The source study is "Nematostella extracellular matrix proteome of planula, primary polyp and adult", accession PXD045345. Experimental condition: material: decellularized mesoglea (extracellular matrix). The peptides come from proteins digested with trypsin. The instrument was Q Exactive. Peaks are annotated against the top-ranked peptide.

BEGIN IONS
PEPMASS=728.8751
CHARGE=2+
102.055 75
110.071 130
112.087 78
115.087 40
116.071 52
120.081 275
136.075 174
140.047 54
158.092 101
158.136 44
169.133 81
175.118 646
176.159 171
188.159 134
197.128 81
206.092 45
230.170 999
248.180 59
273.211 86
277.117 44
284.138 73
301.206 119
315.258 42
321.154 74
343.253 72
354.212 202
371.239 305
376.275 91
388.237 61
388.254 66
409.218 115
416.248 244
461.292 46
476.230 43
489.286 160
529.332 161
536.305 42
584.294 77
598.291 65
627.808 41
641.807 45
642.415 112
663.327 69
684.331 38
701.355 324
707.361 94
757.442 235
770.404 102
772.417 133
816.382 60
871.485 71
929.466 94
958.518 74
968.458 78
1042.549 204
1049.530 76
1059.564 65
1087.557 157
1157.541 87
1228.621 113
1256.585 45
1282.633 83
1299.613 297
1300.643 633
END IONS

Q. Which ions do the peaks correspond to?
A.
175.118 y1 +R
409.218 y3 +AY
968.458 y7
301.206 b1 +(tmt)-A
388.237 b2 +S
489.286 b3 +T
772.417 b5 +PW
1282.633 b9
158.092 y1-17
321.154 y2-17
273.211 a1
461.292 a3
102.055 imm. E
112.087 imm. R-17
120.081 imm. F
136.075 imm. Y
230.170 whole tag

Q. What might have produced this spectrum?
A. (tmt)-ASTPWFEAYR (0.99)

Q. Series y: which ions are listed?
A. y1, y3 and y7.

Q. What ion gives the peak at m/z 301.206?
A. At m/z 301.206 the ion is b1, which denotes the first residue (A), charge 1+.